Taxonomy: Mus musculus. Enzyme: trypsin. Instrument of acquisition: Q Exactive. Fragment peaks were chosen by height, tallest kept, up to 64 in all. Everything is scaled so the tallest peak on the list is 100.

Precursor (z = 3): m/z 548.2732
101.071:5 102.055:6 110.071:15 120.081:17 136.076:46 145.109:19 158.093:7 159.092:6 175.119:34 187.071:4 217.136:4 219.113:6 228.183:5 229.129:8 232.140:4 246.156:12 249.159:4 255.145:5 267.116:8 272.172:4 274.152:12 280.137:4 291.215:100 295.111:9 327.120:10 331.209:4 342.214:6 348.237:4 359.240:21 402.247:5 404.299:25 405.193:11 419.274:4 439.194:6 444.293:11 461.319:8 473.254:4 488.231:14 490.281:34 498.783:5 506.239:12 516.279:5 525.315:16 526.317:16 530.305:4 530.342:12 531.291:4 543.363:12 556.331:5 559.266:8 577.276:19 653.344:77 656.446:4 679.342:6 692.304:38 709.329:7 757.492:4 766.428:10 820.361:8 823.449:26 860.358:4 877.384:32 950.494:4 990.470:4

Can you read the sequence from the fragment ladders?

The neutral mass calculated from the precursor m/z 548.2732 and charge 3+ is 1641.798 Da.

y series, reading in from the C-terminus, initial value water plus a proton (19.018):
y1 175.119: +156.101 = R
y2 246.156: +71.037 = A
y3 359.240: +113.084 = L/I
y4 490.281: +131.041 = M
y5 653.344: +163.063 = Y
y6 766.428: +113.084 = L/I
y7 823.449: +57.021 = G
Subtract the last y ion from the whole peptide (MH+): 819.36 = unidentified residues

b series, reading in from the N-terminus, initial value a proton (1.007):
b1 274.152: +273.145 = E with the terminal +144.10
b2 405.193: +131.041 = M
b3 506.239: +101.046 = T
b4 577.276: +71.037 = A
b5 692.304: +115.028 = D
b6 820.361: +128.057 = Q
b7 877.384: +57.023 = G
b8 990.470: +113.086 = L/I

The match is [+144.1021]-EMTADQGLYMLAR (calculated mass 1641.798 Da). Telling L from I takes more than these masses.

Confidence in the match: 99%
Assigned peaks: y1 at 175.119 | y2 at 246.156 | y3 at 359.240 | y4 at 490.281 | y5 at 653.344 | y6 at 766.428 | y7 at 823.449 | b1 at 274.152 | b2 at 405.193 | b3 at 506.239 | b4 at 577.276 | b5 at 692.304 | b6 at 820.361 | b7 at 877.384 | b8 at 990.470 | y1-NH3 at 158.093 | y2-NH3 at 229.129 | y3-NH3 at 342.214 | y4-NH3 at 473.254 | b3-H2O at 488.231 | b4-H2O at 559.266 | b7-NH3 at 860.358 | int(AD) at 187.071 | int(YM-CO) at 267.116 | int(YM) at 295.111 | Imm-Q at 101.071 | Imm-E at 102.055 | Imm-Y at 136.076 | tag ion at 145.109